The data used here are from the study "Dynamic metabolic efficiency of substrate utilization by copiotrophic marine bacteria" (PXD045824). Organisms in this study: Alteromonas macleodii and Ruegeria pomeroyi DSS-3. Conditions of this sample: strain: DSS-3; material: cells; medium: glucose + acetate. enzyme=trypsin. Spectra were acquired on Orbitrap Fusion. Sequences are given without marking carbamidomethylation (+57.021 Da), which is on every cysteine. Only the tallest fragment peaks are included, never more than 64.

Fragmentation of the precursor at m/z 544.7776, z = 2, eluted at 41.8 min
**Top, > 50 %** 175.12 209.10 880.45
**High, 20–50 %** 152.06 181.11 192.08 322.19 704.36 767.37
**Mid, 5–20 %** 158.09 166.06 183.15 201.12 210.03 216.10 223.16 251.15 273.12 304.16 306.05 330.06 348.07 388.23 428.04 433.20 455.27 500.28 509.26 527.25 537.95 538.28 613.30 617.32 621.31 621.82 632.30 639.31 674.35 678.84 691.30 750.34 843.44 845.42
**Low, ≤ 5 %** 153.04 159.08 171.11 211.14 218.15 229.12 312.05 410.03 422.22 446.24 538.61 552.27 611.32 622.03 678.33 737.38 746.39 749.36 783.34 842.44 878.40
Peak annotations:
- y1, 175.12
- y4, 552.27
- y5, 639.31
- y6, 767.37
- y7, 880.45
- y8++, 509.26
- b2, 209.10
- b3, 322.19
- y1-NH3, 158.09
- y2-NH3, 273.12
- y6-H2O, 749.36
- y6-NH3, 750.34
- a2, 181.11
- internal-QS, 216.10
- internal-HL-CO, 223.16
- internal-HL, 251.15
Putative peptide: AHLQSYVDR, probability 0.99
Modifications: none
Elemental formula: C47H73N15O15
Monoisotopic mass: 1087.5411 Da
Mass error: -0.4 ppm
Explained intensity: 51%
Bond coverage: 6 of 8
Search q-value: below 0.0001
Organism: Ruegeria pomeroyi
Measured neutral mass: 1087.541 Da
Residues the ladder does not order: Y6-D8